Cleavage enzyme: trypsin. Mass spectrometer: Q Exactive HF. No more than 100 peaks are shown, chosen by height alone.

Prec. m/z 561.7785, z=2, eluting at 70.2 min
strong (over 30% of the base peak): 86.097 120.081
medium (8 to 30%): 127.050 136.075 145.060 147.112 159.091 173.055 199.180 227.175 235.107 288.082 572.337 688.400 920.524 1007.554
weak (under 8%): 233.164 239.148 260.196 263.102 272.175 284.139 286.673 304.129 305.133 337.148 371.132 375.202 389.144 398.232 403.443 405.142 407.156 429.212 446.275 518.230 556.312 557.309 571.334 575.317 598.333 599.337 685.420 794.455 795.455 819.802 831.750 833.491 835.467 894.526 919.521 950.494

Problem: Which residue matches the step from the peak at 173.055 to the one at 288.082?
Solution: With a residue mass of 115.027, aspartate (D) matches the gap of 115.027.

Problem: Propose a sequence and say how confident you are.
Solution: GDDFLEWIK (almost certain)

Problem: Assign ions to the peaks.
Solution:
86.097	L/I immonium
120.081	F immonium
173.055	b2
147.112	y1
235.107	int(DF-CO)
288.082	b3
145.060	a2
688.400	y5
159.091	W immonium
575.317	y4
260.196	y2
446.275	y3
429.212	int(LEW)
835.467	y6
950.494	y7
263.102	int(DF)
557.309	y4-H2O